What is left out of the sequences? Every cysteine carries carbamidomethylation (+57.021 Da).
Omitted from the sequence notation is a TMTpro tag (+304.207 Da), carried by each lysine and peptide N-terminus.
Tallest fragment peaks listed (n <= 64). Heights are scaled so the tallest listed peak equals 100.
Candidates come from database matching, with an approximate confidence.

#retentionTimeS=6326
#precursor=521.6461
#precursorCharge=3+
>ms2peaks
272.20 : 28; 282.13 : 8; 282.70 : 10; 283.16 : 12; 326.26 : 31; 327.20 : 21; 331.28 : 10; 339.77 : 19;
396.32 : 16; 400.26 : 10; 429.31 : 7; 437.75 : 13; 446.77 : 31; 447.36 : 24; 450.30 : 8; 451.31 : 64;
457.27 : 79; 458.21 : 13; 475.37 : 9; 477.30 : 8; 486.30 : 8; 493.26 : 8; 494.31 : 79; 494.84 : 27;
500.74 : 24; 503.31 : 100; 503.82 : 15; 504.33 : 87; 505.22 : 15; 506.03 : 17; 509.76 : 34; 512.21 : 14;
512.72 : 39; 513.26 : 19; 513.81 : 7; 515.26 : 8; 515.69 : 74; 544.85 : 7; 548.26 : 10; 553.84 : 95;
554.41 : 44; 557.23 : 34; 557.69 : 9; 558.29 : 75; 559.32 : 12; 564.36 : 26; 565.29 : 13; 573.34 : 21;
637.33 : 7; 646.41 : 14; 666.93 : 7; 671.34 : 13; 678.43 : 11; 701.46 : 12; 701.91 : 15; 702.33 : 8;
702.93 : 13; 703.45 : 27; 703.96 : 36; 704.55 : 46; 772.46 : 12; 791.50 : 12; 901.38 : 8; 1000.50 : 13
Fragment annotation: 272.20 y2 +PR; 400.26 y3 +Q; 457.27 y4 +G; 558.29 y5 +T; 671.34 y6 +L; 772.46 y7 +T; 678.43 b3 +M[Oxidation]IL; 791.50 b4 +L; 446.77 b5^2+ +T; 503.31 b6^2+ +L; 553.84 b7^2+ +T; 646.41 b9^2+ +GQ; 494.31 b6-18^2+; 544.85 b7-18^2+; 637.33 b9-18^2+; 515.69 prec-18^3+; 458.21 y4 isotope; 559.32 y5 isotope
Best match: M[Oxidation]ILLTLTGQPR [high, 99%]
Precursor mass error: -1.4 ppm; Explained intensity: 42%; Bonds covered: 7 of 10; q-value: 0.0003; Organism: Homo sapiens; Order taken from the database: M1-L3, P10-R11

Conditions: The sample was obtained from Homo sapiens. Sample details: strain: Ramos; material: cells; extract: streptavidin enrichment of probe-labelled proteins (protein-directed ABPP); method: TMT multiplex, MS3, Orbitrap; multiplexed conditions: DMSO or competitors FWG-1A, FWG-1B, FWG-2A, FWG-2B (50 µM, 3 h) followed by alkyne probes FWG-3A, FWG-3B, FWG-4A, FWG-4B (10 µM, 1 h); fraction: 03. Proteolytic enzyme: trypsin. These are CID spectra. The fragment scans are low resolution (about ±0.5 m/z).